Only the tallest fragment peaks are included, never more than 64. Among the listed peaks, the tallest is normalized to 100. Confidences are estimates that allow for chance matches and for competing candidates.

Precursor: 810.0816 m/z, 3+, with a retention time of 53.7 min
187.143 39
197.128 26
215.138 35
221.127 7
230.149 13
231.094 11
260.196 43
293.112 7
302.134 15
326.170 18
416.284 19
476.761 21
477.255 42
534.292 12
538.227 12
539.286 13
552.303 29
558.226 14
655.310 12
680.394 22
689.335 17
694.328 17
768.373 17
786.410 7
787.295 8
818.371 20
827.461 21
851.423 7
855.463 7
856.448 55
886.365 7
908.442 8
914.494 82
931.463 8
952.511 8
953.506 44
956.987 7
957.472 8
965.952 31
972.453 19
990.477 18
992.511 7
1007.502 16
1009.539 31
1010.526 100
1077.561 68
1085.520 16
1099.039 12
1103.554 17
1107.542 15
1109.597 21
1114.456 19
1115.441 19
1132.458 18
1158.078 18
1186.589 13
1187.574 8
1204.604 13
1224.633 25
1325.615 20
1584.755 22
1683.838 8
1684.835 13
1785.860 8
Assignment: ITEATKTVGSDTFYSFKYEIK, high
Modified residues: none | Chemical formula: C112H170N24O36 | Precursor error: +0.8 ppm | Cleavages seen: 14 of 20 | Protein match: Kininogen-1 (KNG1, P01042) | Residues: 59-79 | Taxon: Homo sapiens | Neutral mass: 2427.223 Da
Explained peaks:
187.143 39 a2
197.128 26 b2-18
215.138 35 b2
221.127 7 unassigned
230.149 13 int. TK
231.094 11 unassigned
260.196 43 y2
293.112 7 int. YE
302.134 15 int. TEA
326.170 18 b3-18
416.284 19 unassigned
476.761 21 unassigned
477.255 42 unassigned
534.292 12 y4-18
538.227 12 unassigned
539.286 13 y8^2
552.303 29 y4
558.226 14 unassigned
655.310 12 unassigned
680.394 22 y5
689.335 17 unassigned
694.328 17 unassigned
768.373 17 unassigned
786.410 7 unassigned
787.295 8 unassigned
818.371 20 unassigned
827.461 21 y6
851.423 7 unassigned
855.463 7 unassigned
856.448 55 unassigned
886.365 7 unassigned
908.442 8 unassigned
914.494 82 y7
931.463 8 unassigned
952.511 8 unassigned
953.506 44 unassigned
956.987 7 y16^2
957.472 8 unassigned
965.952 31 unassigned
972.453 19 unassigned
990.477 18 unassigned
992.511 7 unassigned
1007.502 16 y17^2
1009.539 31 unassigned
1010.526 100 unassigned
1077.561 68 y8
1085.520 16 unassigned
1099.039 12 y19-17^2
1103.554 17 b11
1107.542 15 y19^2
1109.597 21 unassigned
1114.456 19 unassigned
1115.441 19 unassigned
1132.458 18 unassigned
1158.078 18 y20^2
1186.589 13 b12-18
1187.574 8 b12-17
1204.604 13 b12
1224.633 25 y9
1325.615 20 unassigned
1584.755 22 y13
1683.838 8 y14
1684.835 13 y14 M+1
1785.860 8 unassigned

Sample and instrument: The specimen is from Homo sapiens. Recorded for this sample: material: urine; method: MStern blot, Q Exactive, 75 min gradient, DDA. Peptides were generated by digestion with trypsin. Fragmentation: HCD.